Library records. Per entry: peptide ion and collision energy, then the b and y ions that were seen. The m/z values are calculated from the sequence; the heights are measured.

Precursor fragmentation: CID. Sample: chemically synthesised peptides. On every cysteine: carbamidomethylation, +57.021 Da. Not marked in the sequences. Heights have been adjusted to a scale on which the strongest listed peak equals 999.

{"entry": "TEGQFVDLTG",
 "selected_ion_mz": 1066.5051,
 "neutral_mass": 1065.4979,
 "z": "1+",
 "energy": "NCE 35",
 "peaks": [[416.178, 30, "b4"], [504.266, 20, "y5"], [563.246, 60, "b5"], [651.335, 70, "y6"], [662.314, 240, "b6"], [777.341, 300, "b7"], [779.393, 60, "y7"], [836.415, 130, "y8"], [890.425, 909, "b8"], [991.473, 999, "b9"]]}

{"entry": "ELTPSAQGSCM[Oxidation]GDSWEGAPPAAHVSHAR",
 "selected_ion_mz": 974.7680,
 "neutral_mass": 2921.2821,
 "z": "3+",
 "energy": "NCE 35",
 "peaks": [[473.254, 50, "y9++"], [521.781, 999, "y10++"], [585.810, 150, "y12++"], [650.331, 50, "y13++"], [743.371, 50, "y14++"], [777.411, 50, "y7"], [786.887, 400, "y15++"], [872.911, 200, "y17++"], [945.501, 100, "y9"], [946.429, 200, "y18++"], [1026.444, 100, "y19++"], [1042.554, 150, "y10"], [1069.960, 50, "y20++"], [1098.471, 799, "y21++"], [1162.500, 300, "y22++"], [1198.019, 250, "y23++"], [1241.535, 100, "y24++"], [1340.585, 150, "y26++"]]}

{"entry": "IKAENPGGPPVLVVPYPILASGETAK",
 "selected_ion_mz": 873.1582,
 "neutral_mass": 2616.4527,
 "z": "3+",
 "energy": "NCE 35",
 "peaks": [[493.779, 40, "y10++"], [505.262, 30, "y5"], [530.793, 20, "b11++"], [556.309, 30, "b5"], [587.335, 50, "b12++"], [592.294, 30, "y6"], [623.838, 160, "y12++"], [636.869, 180, "b13++"], [663.331, 40, "y7"], [673.372, 140, "y13++"], [686.403, 350, "b14++"], [734.930, 30, "b15++"], [767.405, 20, "b8"], [776.415, 30, "y8"], [779.448, 10, "y15++"], [816.461, 100, "b16++"], [864.457, 10, "b9"], [889.499, 10, "y9"], [921.530, 20, "b18++"], [926.035, 10, "y18++"], [978.072, 20, "b19++"], [986.552, 190, "y10"], [1013.590, 10, "b20++"], [1031.583, 30, "y21++"], [1060.579, 30, "b11"], [1149.615, 40, "y11"], [1150.138, 20, "b23++"], [1173.663, 30, "b12"], [1246.668, 999, "y12"], [1272.731, 60, "b13"], [1345.736, 50, "y13"], [1371.799, 190, "b14"]]}